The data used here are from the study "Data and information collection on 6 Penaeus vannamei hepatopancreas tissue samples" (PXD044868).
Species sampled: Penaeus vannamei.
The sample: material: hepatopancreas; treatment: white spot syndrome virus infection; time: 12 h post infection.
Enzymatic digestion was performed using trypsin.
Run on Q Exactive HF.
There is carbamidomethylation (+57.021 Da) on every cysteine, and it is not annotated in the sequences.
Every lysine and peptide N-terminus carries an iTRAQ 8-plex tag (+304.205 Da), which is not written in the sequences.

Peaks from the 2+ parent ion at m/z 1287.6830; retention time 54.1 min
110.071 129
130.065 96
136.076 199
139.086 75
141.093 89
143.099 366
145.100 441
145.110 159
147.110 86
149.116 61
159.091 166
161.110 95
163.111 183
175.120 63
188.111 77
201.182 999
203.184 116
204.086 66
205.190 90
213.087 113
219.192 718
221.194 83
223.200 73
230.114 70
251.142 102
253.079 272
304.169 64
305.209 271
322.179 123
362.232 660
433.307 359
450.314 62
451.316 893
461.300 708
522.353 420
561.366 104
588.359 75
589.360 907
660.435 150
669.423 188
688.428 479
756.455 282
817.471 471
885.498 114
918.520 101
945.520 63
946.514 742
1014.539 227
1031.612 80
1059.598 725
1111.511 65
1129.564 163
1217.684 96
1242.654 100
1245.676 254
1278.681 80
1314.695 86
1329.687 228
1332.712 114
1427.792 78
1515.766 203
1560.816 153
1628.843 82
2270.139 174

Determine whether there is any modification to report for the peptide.
No reportable modification.

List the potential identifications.
GVQVEELWSLDEESFAK
P(correct): 99%
Could also be: none found

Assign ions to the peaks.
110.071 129 n/a
130.065 96 n/a
136.076 199 n/a
139.086 75 n/a
141.093 89 n/a
143.099 366 n/a
145.100 441 n/a
145.110 159 n/a
147.110 86 n/a
149.116 61 n/a
159.091 166 immonium W
161.110 95 n/a
163.111 183 n/a
175.120 63 n/a
188.111 77 n/a
201.182 999 n/a
203.184 116 n/a
204.086 66 n/a
205.190 90 n/a
213.087 113 n/a
219.192 718 n/a
221.194 83 n/a
223.200 73 n/a
230.114 70 n/a
251.142 102 n/a
253.079 272 n/a
304.169 64 n/a
305.209 271 tag ion
322.179 123 n/a
362.232 660 b1
433.307 359 a2
450.314 62 n/a
451.316 893 y1
461.300 708 b2
522.353 420 y2
561.366 104 a3
588.359 75 n/a
589.360 907 b3
660.435 150 a4
669.423 188 y3
688.428 479 b4
756.455 282 y4
817.471 471 b5
885.498 114 y5
918.520 101 a6
945.520 63 n/a
946.514 742 b6
1014.539 227 y6
1031.612 80 n/a
1059.598 725 b7
1111.511 65 n/a
1129.564 163 y7
1217.684 96 a8
1242.654 100 y8
1245.676 254 b8
1278.681 80 precursor-H2O(2+)
1314.695 86 b9-H2O
1329.687 228 y9
1332.712 114 b9
1427.792 78 b10-H2O
1515.766 203 y10
1560.816 153 b11
1628.843 82 y11
2270.139 174 n/a

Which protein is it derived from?
Ubiquitin carboxyl-terminal hydrolase (C7M84_001471, A0A3R7PA29), residues 1161 to 1177; the same sequence is also encoded elsewhere (other genes: 1).

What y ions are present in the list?
y1, y2, y3, y4, y5, y6, y7, y8, y9, y10 and y11.

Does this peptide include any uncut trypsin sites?
Missed cleavages: none.